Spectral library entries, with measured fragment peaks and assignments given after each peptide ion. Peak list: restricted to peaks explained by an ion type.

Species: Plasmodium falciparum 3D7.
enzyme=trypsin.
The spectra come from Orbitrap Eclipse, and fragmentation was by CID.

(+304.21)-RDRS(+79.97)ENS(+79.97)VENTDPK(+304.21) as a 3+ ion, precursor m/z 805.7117
451.320 44 y1
461.313 25 b1
530.362 29 y2-18
548.373 999 y2
571.767 26 b6^2
576.344 119 b2
606.278 42 b7-98^2
655.812 94 b8-98^2
663.401 30 y3
720.334 100 b9-98^2
826.343 25 b10^2
871.409 64 y12-98^2
878.491 64 y5
885.392 561 b12-98^2
920.398 50 y12^2
925.377 52 b12-18^2
934.381 423 b12^2
1007.532 49 y6
ID confidence: 99%